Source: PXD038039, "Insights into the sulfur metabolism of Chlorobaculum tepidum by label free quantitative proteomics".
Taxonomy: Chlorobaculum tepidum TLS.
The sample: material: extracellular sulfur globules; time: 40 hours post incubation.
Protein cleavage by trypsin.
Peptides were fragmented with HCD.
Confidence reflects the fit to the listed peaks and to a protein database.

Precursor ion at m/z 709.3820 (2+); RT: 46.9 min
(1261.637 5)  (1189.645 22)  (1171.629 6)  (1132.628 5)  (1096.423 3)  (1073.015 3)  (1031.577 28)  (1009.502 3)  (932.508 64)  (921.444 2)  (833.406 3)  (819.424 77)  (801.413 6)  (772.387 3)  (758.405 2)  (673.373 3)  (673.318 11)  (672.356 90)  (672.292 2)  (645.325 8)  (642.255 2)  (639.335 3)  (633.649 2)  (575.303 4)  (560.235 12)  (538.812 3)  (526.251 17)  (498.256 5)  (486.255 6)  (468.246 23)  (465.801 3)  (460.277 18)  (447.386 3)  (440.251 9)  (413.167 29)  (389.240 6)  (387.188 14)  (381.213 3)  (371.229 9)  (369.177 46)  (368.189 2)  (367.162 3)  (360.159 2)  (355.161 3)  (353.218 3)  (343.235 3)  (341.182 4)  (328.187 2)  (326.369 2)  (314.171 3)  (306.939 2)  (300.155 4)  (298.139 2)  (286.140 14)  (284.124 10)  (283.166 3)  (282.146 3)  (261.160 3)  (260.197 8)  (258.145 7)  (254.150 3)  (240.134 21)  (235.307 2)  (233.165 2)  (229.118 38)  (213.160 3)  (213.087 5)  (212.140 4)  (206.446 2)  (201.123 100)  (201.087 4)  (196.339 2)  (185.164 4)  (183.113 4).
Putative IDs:
1) DIGTVIFPDAELK (confident, 99%)
Modified residues: none; Molecular formula: C65H104N14O21; Theoretical neutral mass: 1416.7500 Da; Cleavages seen: 10 of 12; Protein: Cytidylate kinase (cmk, Q8KFN6); Taxon: Chlorobaculum tepidum; Neutral mass: 1416.749 Da
Fragment matches: 185.16 = internal-VI-CO | 201.09 = internal-AE | 201.12 = a2 | 213.09 = internal-PD | 213.16 = internal-VI | 229.12 = b2 | 233.17 = internal-IF-CO | 258.15 = a3 | 260.20 = y2 | 261.16 = internal-IF | 284.12 = internal-PDA | 286.14 = b3 | 314.17 = internal-AEL | 369.18 = b4-H2O | 371.23 = y3-H2O | 387.19 = b4 | 389.24 = y3 | 413.17 = internal-PDAE | 460.28 = y4 | 468.25 = b5-H2O | 486.26 = b5 | 526.25 = internal-PDAEL | 575.30 = y5 | 672.36 = y6 | 801.41 = y7-H2O | 819.42 = y7 | 932.51 = y8 | 1031.58 = y9 | 1132.63 = y10 | 1171.63 = y11-H2O | 1189.65 = y11